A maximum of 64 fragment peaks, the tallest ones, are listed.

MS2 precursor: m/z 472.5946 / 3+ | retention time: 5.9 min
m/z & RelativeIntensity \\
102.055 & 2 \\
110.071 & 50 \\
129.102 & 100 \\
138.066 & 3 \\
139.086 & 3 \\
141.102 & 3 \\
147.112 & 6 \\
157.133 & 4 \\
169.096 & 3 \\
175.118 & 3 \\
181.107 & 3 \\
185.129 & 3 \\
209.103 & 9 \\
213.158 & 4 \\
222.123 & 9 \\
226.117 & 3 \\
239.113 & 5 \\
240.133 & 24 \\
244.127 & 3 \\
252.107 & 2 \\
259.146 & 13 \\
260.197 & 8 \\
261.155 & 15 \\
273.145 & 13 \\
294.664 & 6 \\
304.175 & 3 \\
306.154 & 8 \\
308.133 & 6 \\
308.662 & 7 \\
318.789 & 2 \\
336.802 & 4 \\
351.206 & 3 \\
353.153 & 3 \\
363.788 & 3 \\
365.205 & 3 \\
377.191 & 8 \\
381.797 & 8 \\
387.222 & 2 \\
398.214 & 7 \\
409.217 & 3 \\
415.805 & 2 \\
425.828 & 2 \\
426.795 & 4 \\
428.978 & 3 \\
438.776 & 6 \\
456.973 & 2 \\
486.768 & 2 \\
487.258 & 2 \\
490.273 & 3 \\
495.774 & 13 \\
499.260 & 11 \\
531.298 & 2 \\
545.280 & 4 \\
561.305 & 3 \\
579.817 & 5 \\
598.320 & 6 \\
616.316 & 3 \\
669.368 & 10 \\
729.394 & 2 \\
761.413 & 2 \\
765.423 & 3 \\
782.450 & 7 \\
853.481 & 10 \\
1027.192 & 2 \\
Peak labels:
* 147.11 = y1 +K
* 261.16 = y2 +N
* 398.21 = y3 +H
* 499.26 = y4 +T
* 598.32 = y5 +V
* 669.37 = y6 +A
* 782.45 = y7 +L
* 853.48 = y8 +A
* 495.77 = y9(2+) +H
* 531.30 = y10(2+) +A
* 579.82 = y11(2+) +P
* 129.10 = y1-H2O
* 244.13 = y2-NH3
* 765.42 = y7-NH3
* 486.77 = y9-H2O(2+)
* 487.26 = y9-NH3(2+)
* 240.13 = b2-H2O
* 169.10 = b3-H2O(2+)
* 545.28 = b5-H2O
* 273.15 = b5-H2O(2+)
* 616.32 = b6-H2O
* 308.66 = b6-H2O(2+)
* 729.39 = b7-H2O
* 365.21 = b7-H2O(2+)
* 102.06 = a1
* 157.13 = internal AL-CO
* 181.11 = internal AH-CO
* 185.13 = internal AL
* 209.10 = internal AH
* 239.11 = internal TH
* 252.11 = internal HN
* 306.15 = internal PAH
* 353.15 = internal THN
* 377.19 = internal PAHA
* 409.22 = internal AVTH
* 490.27 = internal PAHAL
* 110.07 = imm H
Matches:
  EKPAHALAVTHNK: 0.99
Molecular formula: C62H102N20O18 | Calculated monoisotopic mass: 1414.7681 Da | Matched intensity: 76% | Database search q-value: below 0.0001 | Protein: Lipoprotein (NITMOv2_4118, A0A0K2GHS3) | Observed mass: 1414.762 Da | Order taken from the database: E1-K2

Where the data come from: Species sampled: Nitrospira moscoviensis. Sample conditions: run type: fraction series; strain: M-1; genome: NZ_CP011801.1; material: cells; medium: NOB mineral salts medium with nitrite; setting: membrane bioreactor, steady state; extract: soluble protein fraction, high pH reversed-phase fractionated; fraction: high pH fraction 8. Digestion enzyme: trypsin. The peptides were measured on Q Exactive.